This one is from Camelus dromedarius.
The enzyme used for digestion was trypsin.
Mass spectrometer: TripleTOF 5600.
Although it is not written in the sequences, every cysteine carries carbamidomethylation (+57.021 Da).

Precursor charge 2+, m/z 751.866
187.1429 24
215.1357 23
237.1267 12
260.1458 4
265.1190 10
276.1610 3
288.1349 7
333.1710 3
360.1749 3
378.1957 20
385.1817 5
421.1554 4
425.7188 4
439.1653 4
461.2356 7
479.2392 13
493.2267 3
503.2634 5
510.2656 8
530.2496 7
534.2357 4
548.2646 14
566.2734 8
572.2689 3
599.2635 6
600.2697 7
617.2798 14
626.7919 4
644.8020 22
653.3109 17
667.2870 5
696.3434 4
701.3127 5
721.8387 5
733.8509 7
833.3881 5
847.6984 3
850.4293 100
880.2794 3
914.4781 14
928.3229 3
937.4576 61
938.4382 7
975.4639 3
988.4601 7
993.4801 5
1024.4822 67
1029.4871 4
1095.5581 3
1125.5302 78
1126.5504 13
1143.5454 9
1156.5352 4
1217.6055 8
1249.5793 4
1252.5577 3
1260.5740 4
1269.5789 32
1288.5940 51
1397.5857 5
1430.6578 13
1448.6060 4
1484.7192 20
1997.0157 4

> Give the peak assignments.
* 276.16 = y2+ +TR
* 510.27 = y4+ +YA
* 850.43 = y8+
* 425.72 = y8++
* 937.46 = y9+ +S
* 1024.48 = y10+ +S
* 1125.53 = y11+ +T
* 1288.59 = y12+ +Y
* 644.80 = y12++
* 215.14 = b2+ +TL
* 378.20 = b3+ +Y
* 479.24 = b4+ +T
* 566.27 = b5+ +S
* 653.31 = b6+ +S
* 993.48 = b10+
* 1156.54 = b11+ +Y
* 493.23 = y4-NH3+
* 461.24 = b4-H2O+
* 548.26 = b5-H2O+
* 975.46 = b10-H2O+
* 187.14 = a2+
* 265.12 = int. YT
* 1126.55 = y11+ 13C

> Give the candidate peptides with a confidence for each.
TLYTSSPGSVYATR
Confidence: 99%

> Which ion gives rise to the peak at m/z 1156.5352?
m/z 1156.5352 is assigned as b11+, that is, the first 11 residues (TLYTSSPGSVY), charge 1+.